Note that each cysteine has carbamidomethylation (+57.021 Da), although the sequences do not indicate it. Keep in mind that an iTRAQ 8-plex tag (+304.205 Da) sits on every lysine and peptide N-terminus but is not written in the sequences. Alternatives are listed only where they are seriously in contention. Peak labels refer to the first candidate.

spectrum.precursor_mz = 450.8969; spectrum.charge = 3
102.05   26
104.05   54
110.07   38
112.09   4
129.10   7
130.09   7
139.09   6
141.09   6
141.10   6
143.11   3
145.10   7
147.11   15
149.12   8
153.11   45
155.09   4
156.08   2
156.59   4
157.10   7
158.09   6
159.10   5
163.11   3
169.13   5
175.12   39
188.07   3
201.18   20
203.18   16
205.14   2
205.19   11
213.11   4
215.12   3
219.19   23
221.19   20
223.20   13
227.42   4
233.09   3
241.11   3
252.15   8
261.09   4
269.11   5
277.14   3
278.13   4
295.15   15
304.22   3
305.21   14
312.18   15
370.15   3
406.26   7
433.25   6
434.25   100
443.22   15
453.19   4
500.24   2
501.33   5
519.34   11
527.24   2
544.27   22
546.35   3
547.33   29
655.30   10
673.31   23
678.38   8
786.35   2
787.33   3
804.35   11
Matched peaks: 434.25 (b1) | 104.05 (imm(M)) | 175.12 (y1) | 110.07 (imm(H)) | 547.33 (b2) | 102.05 (imm(E)) | 673.31 (y5) | 544.27 (y4) | 295.15 (y2-NH3) | 312.18 (y2) | 443.22 (y3) | 519.34 (a2) | 804.35 (y6) | 655.30 (y5-H2O) | 678.38 (b3) | 406.26 (a1) | 158.09 (y1-NH3) | 269.11 (internal MH) | 156.59 (y2²⁺) | 112.09 (imm(R-NH3)) | 261.09 (internal ME) | 233.09 (internal TM) | 370.15 (internal TMH) | 787.33 (y6-NH3) | 241.11 (internal MH-CO) | 527.24 (y4-NH3) | 786.35 (y6-H2O)
Peptide call: ELMETMHR (0.99)
Mods: only the fixed ones
Molecular formula: C49[13C]7H95N16[15N]O17S2
Calculated monoisotopic mass: 1349.6738 Da
Error: -3.7 ppm
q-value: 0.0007
From protein: Vacuolar protein sorting-associated protein 28 homolog (VPS28, A0A452FCQ3)
Measured neutral mass: 1349.669 Da
Residues whose order the peaks leave open: none

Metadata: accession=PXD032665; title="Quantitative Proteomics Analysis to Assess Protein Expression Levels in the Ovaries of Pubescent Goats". Sample organism: Capra hircus. Conditions of this sample: strain: Anhui white goat; material: ovary; itraq mix: prepubertal and pubertal ovaries. Digestion protease: trypsin. Spectrometer: Q Exactive HF.